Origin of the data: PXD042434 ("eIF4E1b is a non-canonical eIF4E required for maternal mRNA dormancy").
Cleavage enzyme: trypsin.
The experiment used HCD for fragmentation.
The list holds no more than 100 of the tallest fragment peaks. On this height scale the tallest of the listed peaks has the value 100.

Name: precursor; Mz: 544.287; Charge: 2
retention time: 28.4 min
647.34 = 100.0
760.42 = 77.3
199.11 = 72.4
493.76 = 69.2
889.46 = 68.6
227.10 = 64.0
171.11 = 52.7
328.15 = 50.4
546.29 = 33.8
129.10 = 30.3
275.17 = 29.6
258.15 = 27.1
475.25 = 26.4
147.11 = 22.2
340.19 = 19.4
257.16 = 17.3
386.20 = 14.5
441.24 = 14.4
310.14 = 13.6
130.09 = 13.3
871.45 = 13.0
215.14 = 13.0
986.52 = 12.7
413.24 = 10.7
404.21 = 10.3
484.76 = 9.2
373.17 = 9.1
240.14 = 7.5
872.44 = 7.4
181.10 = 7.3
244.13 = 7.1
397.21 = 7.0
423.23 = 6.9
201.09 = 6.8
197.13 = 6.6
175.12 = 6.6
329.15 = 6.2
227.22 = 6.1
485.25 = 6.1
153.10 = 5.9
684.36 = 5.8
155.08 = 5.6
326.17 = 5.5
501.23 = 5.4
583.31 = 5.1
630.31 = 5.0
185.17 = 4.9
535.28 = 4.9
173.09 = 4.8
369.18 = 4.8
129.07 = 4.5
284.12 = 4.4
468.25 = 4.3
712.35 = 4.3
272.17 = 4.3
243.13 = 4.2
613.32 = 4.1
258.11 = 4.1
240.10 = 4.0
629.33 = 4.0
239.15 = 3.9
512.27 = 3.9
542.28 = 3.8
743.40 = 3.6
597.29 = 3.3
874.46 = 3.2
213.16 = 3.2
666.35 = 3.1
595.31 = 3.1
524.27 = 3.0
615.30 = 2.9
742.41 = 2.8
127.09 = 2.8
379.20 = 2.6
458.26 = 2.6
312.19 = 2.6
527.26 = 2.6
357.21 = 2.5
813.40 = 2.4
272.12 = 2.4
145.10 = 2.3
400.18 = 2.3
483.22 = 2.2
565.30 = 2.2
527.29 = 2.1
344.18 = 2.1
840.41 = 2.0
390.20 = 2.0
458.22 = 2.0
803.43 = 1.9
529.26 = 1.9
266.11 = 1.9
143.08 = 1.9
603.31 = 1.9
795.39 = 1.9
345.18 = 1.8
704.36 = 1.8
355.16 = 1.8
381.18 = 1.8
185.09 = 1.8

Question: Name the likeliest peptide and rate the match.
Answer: TPEITAAEQK 99%

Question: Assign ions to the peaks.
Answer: 129.10 y1-H2O, 130.09 y1-NH3, 143.08 int AA, 145.10 int TA-CO, 147.11 y1, 155.08 int TA-H2O, 171.11 a2, 173.09 int TA, 181.10 b2-H2O, 197.13 int IT-H2O, 199.11 b2, 201.09 int AE, 215.14 int IT, 227.10 int PE, 240.10 int EQ-H2O, 243.13 int EI, 244.13 int TAA, 257.16 y2-H2O, 258.11 int EQ, 258.15 y2-NH3, 272.12 int AAE, 275.17 y2, 310.14 b3-H2O, 326.17 int EIT-H2O, 328.15 b3, 329.15 int AEQ, 340.19 int PEI, 344.18 int EIT, 357.21 int ITAA, 373.17 int TAAE, 386.20 y3-H2O, 400.18 int AAEQ, 404.21 y3, 413.24 a4, 423.23 b4-H2O, 441.24 b4, 458.22 y4-NH3, 475.25 y4, 484.76 y9-H2O^2, 485.25 y9-NH3^2, 493.76 y9^2, 512.27 int PEITA, 524.27 b5-H2O, 529.26 y5-NH3, 535.28 precursor-H2O^2, 542.28 b5, 546.29 y5, 583.31 int PEITAA, 595.31 b6-H2O, 613.32 b6, 629.33 y6-H2O, 630.31 y6-NH3, 647.34 y6, 666.35 b7-H2O, 684.36 b7, 742.41 y7-H2O, 743.40 y7-NH3, 760.42 y7, 795.39 b8-H2O, 813.40 b8, 871.45 y8-H2O, 872.44 y8-NH3, 889.46 y8, 986.52 y9
Probable co-eluting peptide: IVAVTGAEAQK (2+, m/z 543.81): 213.16 b2, 603.31 y6, 704.36 y7, 803.43 y8, 874.46 y9